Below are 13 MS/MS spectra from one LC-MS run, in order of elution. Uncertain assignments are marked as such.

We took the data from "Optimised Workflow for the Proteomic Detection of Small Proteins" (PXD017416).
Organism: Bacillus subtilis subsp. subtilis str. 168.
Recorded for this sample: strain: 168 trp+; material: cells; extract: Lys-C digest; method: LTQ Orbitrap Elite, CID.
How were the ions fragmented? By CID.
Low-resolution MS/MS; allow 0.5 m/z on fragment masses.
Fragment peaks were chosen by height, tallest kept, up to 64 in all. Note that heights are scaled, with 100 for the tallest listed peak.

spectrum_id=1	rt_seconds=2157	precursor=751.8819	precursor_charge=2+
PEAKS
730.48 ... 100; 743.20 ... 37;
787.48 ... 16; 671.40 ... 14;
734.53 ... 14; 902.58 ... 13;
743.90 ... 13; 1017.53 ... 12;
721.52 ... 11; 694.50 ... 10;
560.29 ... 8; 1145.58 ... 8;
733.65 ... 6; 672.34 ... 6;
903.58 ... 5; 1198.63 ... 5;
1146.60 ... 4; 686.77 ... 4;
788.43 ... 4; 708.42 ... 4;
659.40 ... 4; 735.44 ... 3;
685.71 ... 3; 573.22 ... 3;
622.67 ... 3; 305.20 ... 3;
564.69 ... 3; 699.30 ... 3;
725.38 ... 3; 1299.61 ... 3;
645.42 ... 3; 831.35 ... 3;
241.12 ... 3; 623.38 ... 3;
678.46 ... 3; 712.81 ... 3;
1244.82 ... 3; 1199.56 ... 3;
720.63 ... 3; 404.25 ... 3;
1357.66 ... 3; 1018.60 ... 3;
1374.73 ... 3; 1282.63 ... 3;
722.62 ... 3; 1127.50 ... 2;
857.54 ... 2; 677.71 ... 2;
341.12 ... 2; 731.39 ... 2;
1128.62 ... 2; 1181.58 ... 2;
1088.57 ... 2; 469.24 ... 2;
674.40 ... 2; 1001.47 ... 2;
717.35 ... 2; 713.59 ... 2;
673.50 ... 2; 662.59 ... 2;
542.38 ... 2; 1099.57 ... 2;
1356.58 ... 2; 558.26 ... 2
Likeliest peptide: [Carbamyl]-SQVQDDQVRVTGK
Certainty: 0.85
PTMs: carbamylation on the N-terminus; Calculated mass: 1501.7485 Da
Interpreted peaks:
| m/z | ion |
|---|---|
| 305.20 | y3 |
| 404.25 | y4 |
| 560.29 | y5 |
| 659.40 | y6 |
| 787.48 | y7 |
| 902.58 | y8 |
| 1017.53 | y9 |
| 1145.58 | y10 |
| 1099.57 | b9 |
| 1198.63 | b10 |
| 1299.61 | b11 |
| 1356.58 | b12 |
| 542.38 | y5-H2O |
| 1127.50 | y10-H2O |
| 241.12 | b2-H2O |
| 341.12 | b3-NH3 |
| 469.24 | b4-NH3 |
| 699.30 | b6-NH3 |
| 1181.58 | b10-NH3 |
| 1282.63 | b11-NH3 |
| 573.22 | a5 |
| 743.20 | precursor-H2O²⁺ |
| 788.43 | y7 M+1 |
| 903.58 | y8 M+1 |
| 1018.60 | y9 M+1 |
| 1146.60 | y10 M+1 |
| 1199.56 | b10 M+1 |

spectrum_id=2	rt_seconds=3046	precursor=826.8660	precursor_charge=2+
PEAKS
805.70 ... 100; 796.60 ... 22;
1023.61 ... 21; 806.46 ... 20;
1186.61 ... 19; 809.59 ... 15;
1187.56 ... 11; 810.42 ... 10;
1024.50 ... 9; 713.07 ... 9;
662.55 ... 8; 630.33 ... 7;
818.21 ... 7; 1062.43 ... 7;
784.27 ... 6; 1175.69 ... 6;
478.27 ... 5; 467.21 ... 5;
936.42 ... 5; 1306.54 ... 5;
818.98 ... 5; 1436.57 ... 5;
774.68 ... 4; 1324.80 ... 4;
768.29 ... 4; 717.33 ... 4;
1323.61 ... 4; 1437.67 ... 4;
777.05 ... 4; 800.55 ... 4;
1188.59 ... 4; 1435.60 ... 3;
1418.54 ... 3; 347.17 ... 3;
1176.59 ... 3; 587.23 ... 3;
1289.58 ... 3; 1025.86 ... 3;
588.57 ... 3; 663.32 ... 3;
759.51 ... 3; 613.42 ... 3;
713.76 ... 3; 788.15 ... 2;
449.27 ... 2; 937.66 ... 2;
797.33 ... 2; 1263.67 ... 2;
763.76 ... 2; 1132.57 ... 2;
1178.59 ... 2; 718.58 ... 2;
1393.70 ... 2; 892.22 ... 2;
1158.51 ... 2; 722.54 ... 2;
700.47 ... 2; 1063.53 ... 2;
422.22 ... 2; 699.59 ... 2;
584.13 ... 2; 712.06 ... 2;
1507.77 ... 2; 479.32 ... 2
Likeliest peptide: [Carbamyl]-GQTHYSSEEIMEAK
Certainty: 0.85
PTMs: carbamylation on the N-terminus; Calculated mass: 1651.7148 Da
Interpreted peaks:
| m/z | ion |
|---|---|
| 347.17 | y3 |
| 478.27 | y4 |
| 936.42 | y8 |
| 1023.61 | y9 |
| 1186.61 | y10 |
| 1323.61 | y11 |
| 713.07 | y12²⁺ |
| 777.05 | y13²⁺ |
| 467.21 | b4 |
| 630.33 | b5 |
| 717.33 | b6 |
| 1062.43 | b9 |
| 1306.54 | b11 |
| 1435.60 | b12 |
| 449.27 | b4-H2O |
| 613.42 | b5-NH3 |
| 1158.51 | b10-NH3 |
| 1289.58 | b11-NH3 |
| 1418.54 | b12-NH3 |
| 479.32 | y4 M+1 |
| 1024.50 | y9 M+1 |
| 1063.53 | b9 M+1 |
| 1187.56 | y10 M+1 |
| 1324.80 | y11 M+1 |

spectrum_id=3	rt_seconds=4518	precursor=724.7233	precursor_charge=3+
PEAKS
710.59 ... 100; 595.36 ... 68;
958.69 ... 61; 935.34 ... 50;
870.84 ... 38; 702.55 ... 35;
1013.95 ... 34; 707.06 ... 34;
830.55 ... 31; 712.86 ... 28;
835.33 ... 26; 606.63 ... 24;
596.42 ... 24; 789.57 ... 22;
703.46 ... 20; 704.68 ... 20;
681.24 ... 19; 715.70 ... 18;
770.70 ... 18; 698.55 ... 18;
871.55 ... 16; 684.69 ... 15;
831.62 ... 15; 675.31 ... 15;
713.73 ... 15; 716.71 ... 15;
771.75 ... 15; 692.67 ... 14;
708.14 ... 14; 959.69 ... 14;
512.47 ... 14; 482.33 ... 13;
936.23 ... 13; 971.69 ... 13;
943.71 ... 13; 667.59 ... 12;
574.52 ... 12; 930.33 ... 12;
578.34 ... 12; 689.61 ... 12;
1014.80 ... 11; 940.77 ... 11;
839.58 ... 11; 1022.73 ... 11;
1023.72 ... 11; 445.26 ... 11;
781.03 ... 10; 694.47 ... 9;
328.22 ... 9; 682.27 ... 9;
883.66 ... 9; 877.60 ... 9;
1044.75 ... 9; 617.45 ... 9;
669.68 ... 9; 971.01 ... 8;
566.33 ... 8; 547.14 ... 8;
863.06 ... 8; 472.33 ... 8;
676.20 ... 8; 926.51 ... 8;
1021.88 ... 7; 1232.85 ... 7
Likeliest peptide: [Carbamyl]-RNPALPFTTSTLQQEAARK
Certainty: 0.80
Interpreted peaks:
| m/z | ion |
|---|---|
| 445.26 | y4 |
| 574.52 | y5 |
| 702.55 | y6 |
| 830.55 | y7 |
| 943.71 | y8 |
| 472.33 | y8²⁺ |
| 1044.75 | y9 |
| 566.33 | y10²⁺ |
| 1232.85 | y11 |
| 667.59 | y12²⁺ |
| 789.57 | y14²⁺ |
| 930.33 | y17²⁺ |
| 482.33 | b4 |
| 595.36 | b5 |
| 839.58 | b7 |
| 940.77 | b8 |
| 935.34 | b17²⁺ |
| 1013.95 | b18²⁺ |
| 578.34 | b5-NH3 |
| 512.47 | b9-H2O²⁺ |
| 606.63 | b11-H2O²⁺ |
| 596.42 | b5 M+1 |
| 703.46 | y6 M+1 |
| 831.62 | y7 M+1 |

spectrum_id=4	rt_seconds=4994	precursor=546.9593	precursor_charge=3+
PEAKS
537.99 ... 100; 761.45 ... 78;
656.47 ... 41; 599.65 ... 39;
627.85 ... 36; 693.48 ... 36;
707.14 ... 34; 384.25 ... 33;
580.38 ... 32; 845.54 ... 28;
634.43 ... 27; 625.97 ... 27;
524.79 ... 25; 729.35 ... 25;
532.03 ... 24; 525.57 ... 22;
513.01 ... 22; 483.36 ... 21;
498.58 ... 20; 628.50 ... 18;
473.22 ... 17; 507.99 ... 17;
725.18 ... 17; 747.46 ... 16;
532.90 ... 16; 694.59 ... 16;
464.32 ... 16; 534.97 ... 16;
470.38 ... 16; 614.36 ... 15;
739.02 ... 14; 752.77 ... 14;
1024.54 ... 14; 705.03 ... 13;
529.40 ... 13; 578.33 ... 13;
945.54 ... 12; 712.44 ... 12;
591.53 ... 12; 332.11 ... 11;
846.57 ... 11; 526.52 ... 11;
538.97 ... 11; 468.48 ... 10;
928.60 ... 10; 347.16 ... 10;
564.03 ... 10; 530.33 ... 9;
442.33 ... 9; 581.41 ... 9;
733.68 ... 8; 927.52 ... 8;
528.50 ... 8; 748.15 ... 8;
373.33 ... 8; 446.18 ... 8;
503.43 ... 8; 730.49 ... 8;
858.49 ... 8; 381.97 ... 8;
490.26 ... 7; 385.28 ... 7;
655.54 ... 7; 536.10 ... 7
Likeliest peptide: [Carbamyl]-KFAHTDAIAQAGGPLV
Certainty: 0.70
Interpreted peaks:
| m/z | ion |
|---|---|
| 513.01 | y6 |
| 599.65 | b11²⁺ |
| 627.85 | b12²⁺ |
| 656.47 | b13²⁺ |
| 705.03 | b14²⁺ |
| 761.45 | b15²⁺ |
| 725.18 | b6-H2O or y15-H2O²⁺ |

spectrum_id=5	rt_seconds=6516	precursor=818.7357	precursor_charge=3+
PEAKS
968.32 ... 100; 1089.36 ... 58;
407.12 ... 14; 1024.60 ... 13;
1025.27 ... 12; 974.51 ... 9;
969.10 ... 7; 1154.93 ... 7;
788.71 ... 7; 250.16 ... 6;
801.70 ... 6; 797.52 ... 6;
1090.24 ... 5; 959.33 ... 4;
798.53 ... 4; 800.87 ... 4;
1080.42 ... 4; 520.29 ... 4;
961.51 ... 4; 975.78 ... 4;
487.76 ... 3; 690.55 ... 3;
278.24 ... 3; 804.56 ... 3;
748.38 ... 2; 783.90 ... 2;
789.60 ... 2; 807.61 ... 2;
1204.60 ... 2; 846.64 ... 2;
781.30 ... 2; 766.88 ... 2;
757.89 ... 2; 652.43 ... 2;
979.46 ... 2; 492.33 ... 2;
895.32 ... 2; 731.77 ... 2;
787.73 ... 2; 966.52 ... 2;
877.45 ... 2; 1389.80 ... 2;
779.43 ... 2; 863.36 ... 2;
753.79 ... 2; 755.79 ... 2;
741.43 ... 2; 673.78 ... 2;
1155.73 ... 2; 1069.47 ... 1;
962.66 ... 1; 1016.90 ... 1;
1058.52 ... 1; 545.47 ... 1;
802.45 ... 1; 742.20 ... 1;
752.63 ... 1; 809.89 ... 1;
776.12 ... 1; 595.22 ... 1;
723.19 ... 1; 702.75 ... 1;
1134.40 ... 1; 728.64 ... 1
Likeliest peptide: [Carbamidomethyl]-GYEIPIVHVNADDPEAC[Carbamidomethyl]LSAVK
Certainty: 0.70
Interpreted peaks:
| m/z | ion |
|---|---|
| 748.38 | y7 |
| 974.51 | y9 |
| 487.76 | y9²⁺ |
| 1204.60 | y11 |
| 968.32 | y18²⁺ |
| 1024.60 | y19²⁺ |
| 278.24 | b2 |
| 407.12 | b3 |
| 520.29 | b4 |
| 804.56 | y15-H2O²⁺ |
| 250.16 | a2 |
| 1089.36 | y20²⁺ or y10 |

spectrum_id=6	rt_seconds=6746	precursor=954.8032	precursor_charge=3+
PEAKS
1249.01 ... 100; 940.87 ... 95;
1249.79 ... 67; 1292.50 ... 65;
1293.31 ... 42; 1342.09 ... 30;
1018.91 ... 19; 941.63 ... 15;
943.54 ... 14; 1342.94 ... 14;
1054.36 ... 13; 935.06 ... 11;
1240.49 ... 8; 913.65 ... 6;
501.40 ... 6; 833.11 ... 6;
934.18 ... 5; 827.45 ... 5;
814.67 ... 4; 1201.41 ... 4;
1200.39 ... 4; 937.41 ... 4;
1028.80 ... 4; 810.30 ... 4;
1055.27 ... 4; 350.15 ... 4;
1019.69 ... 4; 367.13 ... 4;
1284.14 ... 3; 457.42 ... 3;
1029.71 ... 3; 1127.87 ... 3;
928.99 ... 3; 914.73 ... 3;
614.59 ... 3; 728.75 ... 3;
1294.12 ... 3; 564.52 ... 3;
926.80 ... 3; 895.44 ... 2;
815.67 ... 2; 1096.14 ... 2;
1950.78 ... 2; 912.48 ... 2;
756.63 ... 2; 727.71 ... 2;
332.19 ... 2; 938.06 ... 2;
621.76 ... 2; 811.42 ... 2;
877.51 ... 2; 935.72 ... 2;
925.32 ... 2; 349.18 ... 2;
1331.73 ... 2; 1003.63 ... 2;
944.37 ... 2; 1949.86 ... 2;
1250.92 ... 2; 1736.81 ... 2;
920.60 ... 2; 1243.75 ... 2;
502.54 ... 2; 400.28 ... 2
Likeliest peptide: [Carbamyl]-HVSPYEAPEFEYQDVDVSLITPRK
Certainty: 0.85
PTMs: carbamylation on the N-terminus; Calculated mass: 2861.3872 Da
Interpreted peaks:
| m/z | ion |
|---|---|
| 501.40 | y4 |
| 614.59 | y5 |
| 814.67 | y7 |
| 913.65 | y8 |
| 457.42 | y8²⁺ |
| 1028.80 | y9 |
| 1127.87 | y10 |
| 564.52 | y10²⁺ |
| 1018.91 | y17²⁺ |
| 1054.36 | y18²⁺ |
| 1200.39 | y20²⁺ |
| 1249.01 | y21²⁺ |
| 1292.50 | y22²⁺ |
| 1342.09 | y23²⁺ |
| 367.13 | b3 |
| 827.45 | b7 |
| 1949.86 | b16 |
| 502.54 | y4 M+1 |
| 815.67 | y7 M+1 |
| 914.73 | y8 M+1 |
| 1029.71 | y9 M+1 |
| 1950.78 | b16 M+1 |

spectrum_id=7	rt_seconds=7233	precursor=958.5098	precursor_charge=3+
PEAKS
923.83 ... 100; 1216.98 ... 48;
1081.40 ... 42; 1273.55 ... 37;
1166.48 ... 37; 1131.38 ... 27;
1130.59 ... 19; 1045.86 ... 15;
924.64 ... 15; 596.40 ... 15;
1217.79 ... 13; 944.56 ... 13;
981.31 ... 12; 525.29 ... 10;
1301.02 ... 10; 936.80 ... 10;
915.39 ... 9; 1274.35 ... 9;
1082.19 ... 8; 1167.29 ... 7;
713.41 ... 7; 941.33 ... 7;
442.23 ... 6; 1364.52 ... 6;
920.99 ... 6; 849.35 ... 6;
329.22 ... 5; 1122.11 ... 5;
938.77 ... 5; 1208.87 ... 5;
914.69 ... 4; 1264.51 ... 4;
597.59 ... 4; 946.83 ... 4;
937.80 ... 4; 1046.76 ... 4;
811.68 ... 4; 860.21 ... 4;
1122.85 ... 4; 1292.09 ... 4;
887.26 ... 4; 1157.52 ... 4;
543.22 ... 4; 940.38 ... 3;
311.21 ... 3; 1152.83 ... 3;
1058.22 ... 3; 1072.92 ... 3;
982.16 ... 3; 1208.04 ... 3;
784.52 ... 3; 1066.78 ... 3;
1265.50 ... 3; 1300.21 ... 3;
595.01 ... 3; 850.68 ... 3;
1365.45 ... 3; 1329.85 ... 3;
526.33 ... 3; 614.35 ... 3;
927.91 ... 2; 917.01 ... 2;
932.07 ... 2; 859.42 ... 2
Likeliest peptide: [Carbamyl]-ATILTAVAEDPTGYGRIIRSENGAVQK
Certainty: 0.40
Interpreted peaks:
| m/z | ion |
|---|---|
| 923.83 | y17²⁺ |
| 981.31 | y18²⁺ |
| 1045.86 | y19²⁺ |
| 1081.40 | y20²⁺ |
| 1130.59 | y21²⁺ |
| 1166.48 | y22²⁺ |
| 1216.98 | y23²⁺ |
| 1273.55 | y24²⁺ |
| 1329.85 | y25²⁺ |
| 329.22 | b3 |
| 442.23 | b4 |
| 543.22 | b5 |
| 614.35 | b6 |
| 713.41 | b7 |
| 784.52 | b8 |
| 1300.21 | b25²⁺ |
| 311.21 | b3-H2O |
| 596.40 | b6-H2O |
| 525.29 | b5-H2O or y14-H2O³⁺ |
| 597.59 | b6-H2O M+1 |

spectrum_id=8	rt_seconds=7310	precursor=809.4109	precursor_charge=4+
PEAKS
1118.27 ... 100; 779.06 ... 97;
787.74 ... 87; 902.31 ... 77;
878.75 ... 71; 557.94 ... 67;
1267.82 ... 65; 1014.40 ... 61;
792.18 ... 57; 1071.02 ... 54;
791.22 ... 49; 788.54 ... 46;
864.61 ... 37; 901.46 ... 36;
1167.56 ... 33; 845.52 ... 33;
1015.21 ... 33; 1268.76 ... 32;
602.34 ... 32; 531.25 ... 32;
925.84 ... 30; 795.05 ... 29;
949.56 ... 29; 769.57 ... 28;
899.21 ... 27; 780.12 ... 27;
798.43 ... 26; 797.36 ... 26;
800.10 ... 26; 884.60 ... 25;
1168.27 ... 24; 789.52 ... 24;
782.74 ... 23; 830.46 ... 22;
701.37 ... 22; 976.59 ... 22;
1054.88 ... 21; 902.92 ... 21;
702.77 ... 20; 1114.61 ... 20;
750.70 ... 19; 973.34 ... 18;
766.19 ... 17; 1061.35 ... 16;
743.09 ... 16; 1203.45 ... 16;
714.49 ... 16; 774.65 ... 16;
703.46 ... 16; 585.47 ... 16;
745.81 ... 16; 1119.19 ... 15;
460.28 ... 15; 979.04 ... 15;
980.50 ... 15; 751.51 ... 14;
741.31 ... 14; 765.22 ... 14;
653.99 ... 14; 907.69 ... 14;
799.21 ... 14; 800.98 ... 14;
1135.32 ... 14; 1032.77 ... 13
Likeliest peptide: IGDGQQRFIVGPC[Carbamidomethyl]AVESYEQVAEVAAAAK[Carbamyl]K
Certainty: 0.90
PTMs: carbamidomethylation on C13 and carbamylation on K29; Calculated mass: 3233.6139 Da
Interpreted peaks:
| m/z | ion |
|---|---|
| 460.28 | y4 |
| 531.25 | y5 |
| 602.34 | y6 |
| 701.37 | y7 |
| 830.46 | y8 |
| 901.46 | y9 |
| 1032.77 | y19²⁺ |
| 1061.35 | y20²⁺ |
| 902.31 | b8 |
| 1114.61 | b10 |
| 557.94 | b10²⁺ |
| 800.10 | b15²⁺ |
| 864.61 | b16²⁺ |
| 1118.27 | b20²⁺ |
| 1203.45 | b22²⁺ |
| 1267.82 | b23²⁺ |
| 980.50 | b18-H2O²⁺ |
| 1167.56 | b21²⁺ or y22²⁺ |

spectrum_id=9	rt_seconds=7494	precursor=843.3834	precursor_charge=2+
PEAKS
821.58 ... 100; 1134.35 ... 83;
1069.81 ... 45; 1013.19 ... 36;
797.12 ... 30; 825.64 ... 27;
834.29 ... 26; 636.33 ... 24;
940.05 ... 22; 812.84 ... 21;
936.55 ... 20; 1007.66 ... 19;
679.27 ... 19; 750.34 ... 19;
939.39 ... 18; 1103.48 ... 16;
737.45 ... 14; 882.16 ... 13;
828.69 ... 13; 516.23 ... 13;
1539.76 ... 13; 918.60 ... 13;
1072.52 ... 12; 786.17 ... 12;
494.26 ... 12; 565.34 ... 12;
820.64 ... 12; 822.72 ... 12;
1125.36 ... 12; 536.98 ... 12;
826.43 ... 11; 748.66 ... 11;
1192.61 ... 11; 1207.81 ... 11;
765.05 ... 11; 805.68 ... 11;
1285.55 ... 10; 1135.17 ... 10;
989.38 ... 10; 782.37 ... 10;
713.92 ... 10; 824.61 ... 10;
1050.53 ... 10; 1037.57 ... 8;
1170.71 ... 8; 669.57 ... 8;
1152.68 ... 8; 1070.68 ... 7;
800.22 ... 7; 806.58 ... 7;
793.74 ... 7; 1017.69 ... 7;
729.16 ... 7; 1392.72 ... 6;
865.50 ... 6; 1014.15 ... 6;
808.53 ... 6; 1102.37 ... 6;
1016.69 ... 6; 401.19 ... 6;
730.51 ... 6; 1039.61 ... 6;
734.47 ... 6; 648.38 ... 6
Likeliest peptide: [Carbamyl]-EDIDYAAQTAAEAFK
Certainty: 0.90
PTMs: carbamylation on the N-terminus; Calculated mass: 1684.7580 Da
Interpreted peaks:
| m/z | ion |
|---|---|
| 494.26 | y4 |
| 565.34 | y5 |
| 636.33 | y6 |
| 737.45 | y7 |
| 865.50 | y8 |
| 936.55 | y9 |
| 1007.66 | y10 |
| 1170.71 | y11 |
| 1285.55 | y12 |
| 401.19 | b3 |
| 516.23 | b4 |
| 679.27 | b5 |
| 750.34 | b6 |
| 821.58 | b7 |
| 1050.53 | b9 |
| 1192.61 | b11 |
| 1392.72 | b13 |
| 1539.76 | b14 |
| 1152.68 | y11-H2O |
| 1103.48 | b10-H2O |
| 834.29 | precursor-H2O²⁺ |
| 822.72 | b7 M+1 |

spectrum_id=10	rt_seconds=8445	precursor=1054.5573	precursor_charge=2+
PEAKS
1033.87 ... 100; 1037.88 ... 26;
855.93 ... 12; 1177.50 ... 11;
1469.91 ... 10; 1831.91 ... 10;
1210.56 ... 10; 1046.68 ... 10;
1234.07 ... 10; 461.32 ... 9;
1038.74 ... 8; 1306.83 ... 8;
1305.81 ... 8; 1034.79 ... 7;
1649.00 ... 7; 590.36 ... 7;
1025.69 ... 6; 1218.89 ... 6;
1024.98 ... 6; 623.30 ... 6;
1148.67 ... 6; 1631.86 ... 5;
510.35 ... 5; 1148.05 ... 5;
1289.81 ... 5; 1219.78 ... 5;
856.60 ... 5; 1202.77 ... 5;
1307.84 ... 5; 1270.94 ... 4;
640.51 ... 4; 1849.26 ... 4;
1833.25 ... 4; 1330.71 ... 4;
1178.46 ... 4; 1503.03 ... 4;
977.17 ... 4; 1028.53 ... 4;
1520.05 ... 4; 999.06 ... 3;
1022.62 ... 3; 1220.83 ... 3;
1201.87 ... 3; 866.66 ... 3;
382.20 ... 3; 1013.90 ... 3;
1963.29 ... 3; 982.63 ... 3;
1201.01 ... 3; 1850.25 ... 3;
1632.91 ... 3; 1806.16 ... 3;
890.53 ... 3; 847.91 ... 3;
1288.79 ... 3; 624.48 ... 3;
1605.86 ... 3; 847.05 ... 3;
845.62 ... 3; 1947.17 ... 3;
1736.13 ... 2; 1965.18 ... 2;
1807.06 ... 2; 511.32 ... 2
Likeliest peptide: [Carbamyl]-LIEQLYSPVRFEESINK
Certainty: 0.35
Interpreted peaks:
| m/z | ion |
|---|---|
| 461.32 | y4 |
| 590.36 | y5 |
| 866.66 | y7 |
| 1022.62 | y8 |
| 1218.89 | y10 |
| 1305.81 | y11 |
| 855.93 | y14²⁺ |
| 640.51 | b5 |
| 890.53 | b7 |
| 1288.79 | y11-NH3 |
| 510.35 | b4-NH3 |
| 623.30 | b5-NH3 |
| 511.32 | b4-NH3 M+1 |
| 624.48 | b5-NH3 M+1 |
| 1219.78 | y10 M+1 |
| 1306.83 | y11 M+1 |

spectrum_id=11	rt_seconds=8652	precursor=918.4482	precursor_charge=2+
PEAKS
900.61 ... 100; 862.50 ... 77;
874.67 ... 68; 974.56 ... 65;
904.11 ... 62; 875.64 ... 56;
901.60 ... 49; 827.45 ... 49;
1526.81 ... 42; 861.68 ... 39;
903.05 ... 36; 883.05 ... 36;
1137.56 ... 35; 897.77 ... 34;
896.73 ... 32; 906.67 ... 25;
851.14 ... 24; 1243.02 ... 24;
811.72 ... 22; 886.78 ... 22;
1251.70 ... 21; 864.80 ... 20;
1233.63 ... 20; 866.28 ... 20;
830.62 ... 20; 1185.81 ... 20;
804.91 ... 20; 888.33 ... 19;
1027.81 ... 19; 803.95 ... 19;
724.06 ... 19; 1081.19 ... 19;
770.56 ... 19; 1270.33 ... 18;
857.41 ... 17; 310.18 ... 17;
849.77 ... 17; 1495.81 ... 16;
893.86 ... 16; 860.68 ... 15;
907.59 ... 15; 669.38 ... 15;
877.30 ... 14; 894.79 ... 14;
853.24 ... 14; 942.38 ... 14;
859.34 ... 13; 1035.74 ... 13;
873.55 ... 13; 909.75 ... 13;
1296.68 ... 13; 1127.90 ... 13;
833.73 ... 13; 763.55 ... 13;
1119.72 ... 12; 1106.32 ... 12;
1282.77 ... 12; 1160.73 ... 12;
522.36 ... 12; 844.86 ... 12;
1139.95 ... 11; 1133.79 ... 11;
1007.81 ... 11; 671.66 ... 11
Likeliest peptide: [Carbamyl]-ALLDENYFGTM[Oxidation]LVYK
Certainty: 0.75
Interpreted peaks:
| m/z | ion |
|---|---|
| 310.18 | y2 |
| 522.36 | y4 |
| 669.38 | y5 |
| 770.56 | y6 |
| 827.45 | y7 |
| 974.56 | y8 |
| 1137.56 | y9 |
| 1251.70 | y10 |
| 1495.81 | y12 |
| 804.91 | y13²⁺ |
| 861.68 | y14²⁺ |
| 862.50 | b7 |
| 1526.81 | b13 |
| 1233.63 | y10-H2O |
| 1296.68 | b11-H2O |
| 909.75 | precursor-H2O²⁺ |

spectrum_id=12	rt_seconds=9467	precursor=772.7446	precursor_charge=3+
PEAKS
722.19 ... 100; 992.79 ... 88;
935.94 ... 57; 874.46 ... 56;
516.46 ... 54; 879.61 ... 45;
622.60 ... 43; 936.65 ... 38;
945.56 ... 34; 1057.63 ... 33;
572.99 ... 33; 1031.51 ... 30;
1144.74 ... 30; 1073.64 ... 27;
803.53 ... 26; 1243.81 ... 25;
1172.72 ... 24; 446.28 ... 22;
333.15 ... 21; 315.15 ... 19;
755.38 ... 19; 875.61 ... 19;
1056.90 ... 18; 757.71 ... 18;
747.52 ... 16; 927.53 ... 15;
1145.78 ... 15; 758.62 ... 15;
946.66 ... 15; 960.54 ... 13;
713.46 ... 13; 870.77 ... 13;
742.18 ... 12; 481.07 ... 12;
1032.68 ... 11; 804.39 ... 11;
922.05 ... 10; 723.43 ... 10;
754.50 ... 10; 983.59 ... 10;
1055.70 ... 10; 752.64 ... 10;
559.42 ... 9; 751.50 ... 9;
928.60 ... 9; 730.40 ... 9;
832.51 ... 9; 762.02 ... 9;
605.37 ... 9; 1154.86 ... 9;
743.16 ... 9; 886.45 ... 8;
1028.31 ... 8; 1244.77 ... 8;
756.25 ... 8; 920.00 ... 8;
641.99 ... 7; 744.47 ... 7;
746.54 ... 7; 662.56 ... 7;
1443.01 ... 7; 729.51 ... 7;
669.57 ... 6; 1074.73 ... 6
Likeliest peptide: [Carbamyl]-RLYEGIGQAIVQAADEILEGK
Certainty: 0.70
Interpreted peaks:
| m/z | ion |
|---|---|
| 333.15 | y3 |
| 446.28 | y4 |
| 559.42 | y5 |
| 803.53 | y7 |
| 874.46 | y8 |
| 945.56 | y9 |
| 1073.64 | y10 |
| 1172.72 | y11 |
| 605.37 | b4 |
| 662.56 | b5 |
| 832.51 | b7 |
| 960.54 | b8 |
| 481.07 | b8²⁺ |
| 1031.51 | b9 |
| 516.46 | b9²⁺ |
| 1144.74 | b10 |
| 572.99 | b10²⁺ |
| 1243.81 | b11 |
| 622.60 | b11²⁺ |
| 1443.01 | b13 |
| 722.19 | b13²⁺ |
| 757.71 | b14²⁺ |
| 879.61 | b16²⁺ |
| 935.94 | b17²⁺ |
| 992.79 | b18²⁺ |
| 315.15 | y3-H2O |
| 983.59 | b18-H2O²⁺ |
| 747.52 | a6 |
| 804.39 | y7 M+1 |
| 875.61 | y8 M+1 |
| 946.66 | y9 M+1 |
| 1032.68 | b9 M+1 |
| 1074.73 | y10 M+1 |
| 1145.78 | b10 M+1 |
| 1244.77 | b11 M+1 |

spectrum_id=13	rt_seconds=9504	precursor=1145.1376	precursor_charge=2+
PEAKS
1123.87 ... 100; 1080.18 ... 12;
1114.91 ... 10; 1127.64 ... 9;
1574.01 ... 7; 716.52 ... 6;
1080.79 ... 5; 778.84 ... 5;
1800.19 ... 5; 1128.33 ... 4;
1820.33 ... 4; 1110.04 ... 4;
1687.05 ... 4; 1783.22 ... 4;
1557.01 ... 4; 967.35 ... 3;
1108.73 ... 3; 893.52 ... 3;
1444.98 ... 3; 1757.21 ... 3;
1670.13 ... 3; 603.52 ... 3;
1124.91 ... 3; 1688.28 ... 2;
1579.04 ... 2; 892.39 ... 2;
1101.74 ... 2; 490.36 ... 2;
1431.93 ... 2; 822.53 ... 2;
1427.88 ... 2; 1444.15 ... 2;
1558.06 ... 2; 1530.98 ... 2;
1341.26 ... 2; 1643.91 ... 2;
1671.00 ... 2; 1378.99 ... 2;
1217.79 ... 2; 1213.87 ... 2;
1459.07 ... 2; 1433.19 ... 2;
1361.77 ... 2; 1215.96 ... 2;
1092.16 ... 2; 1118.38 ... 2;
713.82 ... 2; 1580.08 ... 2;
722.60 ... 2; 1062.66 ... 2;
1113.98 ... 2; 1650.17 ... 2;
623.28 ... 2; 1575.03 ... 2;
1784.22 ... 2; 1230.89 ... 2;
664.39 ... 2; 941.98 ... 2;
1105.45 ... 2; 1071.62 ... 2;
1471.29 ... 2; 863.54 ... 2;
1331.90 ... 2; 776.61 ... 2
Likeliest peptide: [Carbamyl]-SPEIGLATVYRTLELLTELK
Certainty: 0.80
Interpreted peaks:
| m/z | ion |
|---|---|
| 490.36 | y4 |
| 603.52 | y5 |
| 716.52 | y6 |
| 1579.04 | y13 |
| 1820.33 | y16 |
| 967.35 | y17²⁺ |
| 1080.18 | y19²⁺ |
| 1444.98 | b13 |
| 1574.01 | b14 |
| 1687.05 | b15 |
| 1800.19 | b16 |
| 893.52 | b9-H2O |
| 1427.88 | b13-NH3 |
| 1557.01 | b14-NH3 |
| 1670.13 | b15-NH3 |
| 1783.22 | b16-NH3 |
| 1558.06 | b14-NH3 M+1 |
| 1575.03 | b14 M+1 |
| 1580.08 | y13 M+1 |
| 1671.00 | b15-NH3 M+1 |
| 1784.22 | b16-NH3 M+1 |